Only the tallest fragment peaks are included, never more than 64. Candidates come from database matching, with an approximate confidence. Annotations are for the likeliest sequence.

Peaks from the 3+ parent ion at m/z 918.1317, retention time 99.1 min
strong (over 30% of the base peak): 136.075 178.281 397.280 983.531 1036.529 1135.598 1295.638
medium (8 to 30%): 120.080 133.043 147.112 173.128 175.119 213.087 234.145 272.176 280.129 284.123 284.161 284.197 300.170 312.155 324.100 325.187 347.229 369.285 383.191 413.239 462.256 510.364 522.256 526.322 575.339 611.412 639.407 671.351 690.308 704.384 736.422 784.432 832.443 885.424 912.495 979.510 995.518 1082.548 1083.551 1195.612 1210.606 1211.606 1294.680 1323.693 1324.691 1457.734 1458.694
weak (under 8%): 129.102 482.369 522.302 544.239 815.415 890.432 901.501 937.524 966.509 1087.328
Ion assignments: y1 147.112, y2 234.145, y3 347.229, y4 462.256, y5 575.339, y6 704.384, y7 832.443, y8 979.510, y9 1036.529, y10 1135.598, y11 1295.638, y12 1458.694, y15 2+ 885.424, b2 300.170, b6 671.351, b7 784.432, b8 912.495, b9 983.531, b11 1195.612, b12 1294.680, b13 1457.734, y1-H2O 129.102, y7-NH3 815.415, b9-NH3 966.509, a2 272.176, internal PD 213.087, internal APD 284.123, internal PDV 312.155, internal YC(+57.02) 324.100, internal APDV 383.191, imm(F) 120.080, imm(C(cam)) 133.043, imm(Y) 136.075
First choice: LWLSNGIQAPDVYC(+57.02)VGFQELDLSK
Probability: 90%
Modifications: carbamidomethylation on C14 | Formula: C125H190N30O38S | Monoisotopic mass: 2751.3578 Da | From protein: Type II inositol 1,4,5-trisphosphate 5-phosphatase (INPP5B, P32019) | Measured neutral mass: 2751.373 Da

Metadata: The sample was obtained from Homo sapiens. Conditions of this sample: strain: U2OS; material: cells; genotype: overexpression of TMEM55B-GFP; extract: GFP immunoprecipitation, gel bands. Proteins were proteolysed with trypsin. The measurements used Orbitrap Fusion Lumos as the mass spectrometer and HCD for fragmentation.